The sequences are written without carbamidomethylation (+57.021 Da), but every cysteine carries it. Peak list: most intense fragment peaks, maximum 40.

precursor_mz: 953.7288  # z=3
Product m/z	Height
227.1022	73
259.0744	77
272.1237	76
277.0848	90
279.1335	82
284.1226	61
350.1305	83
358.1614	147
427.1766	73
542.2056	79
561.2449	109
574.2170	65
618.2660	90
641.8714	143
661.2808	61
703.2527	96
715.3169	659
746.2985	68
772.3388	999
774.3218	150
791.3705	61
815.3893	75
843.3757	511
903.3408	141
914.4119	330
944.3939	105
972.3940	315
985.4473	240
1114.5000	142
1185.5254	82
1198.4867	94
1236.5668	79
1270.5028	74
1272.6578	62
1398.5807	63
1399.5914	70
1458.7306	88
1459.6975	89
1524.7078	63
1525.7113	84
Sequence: FSFCFGPEPEAEM(+15.99)EAEAAAGPGPCER (confidence 99%)
Molecular formula: C122H175N31O43S3
Theoretical neutral mass: 2858.1622 Da
Precursor mass error: +0.8 ppm
Explained intensity: 75%
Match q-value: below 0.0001
Observed mass: 2858.165 Da
Order not shown by the fragments: F1-C4, F5-G6, P7-E8, P9-E10, A11-E12, M13-E14, P23-R26
Assigned peaks:
227.1022 PE internal
259.0744 EM(+15.99)-H2O internal
272.1237 y4-H2O²⁺
277.0848 EM(+15.99) internal
284.1226 GPE internal
358.1614 y6²⁺
542.2056 b4
561.2449 y4
574.2170 PEAEM(+15.99) internal
618.2660 y5
715.3169 y6
746.2985 b6
772.3388 y7
843.3757 y8
914.4119 y9
944.3939 y18²⁺
972.3940 b8
985.4473 y10
1114.5000 y11
1185.5254 y12
1198.4867 b10
1398.5807 b12
1399.5914 b12 isotope

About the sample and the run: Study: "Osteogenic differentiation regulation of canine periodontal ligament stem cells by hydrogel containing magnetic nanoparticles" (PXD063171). Organism: Canis lupus lupus. The sample: material: periodontal ligament stem cells. Digest: trypsin. Instrument | Q Exactive.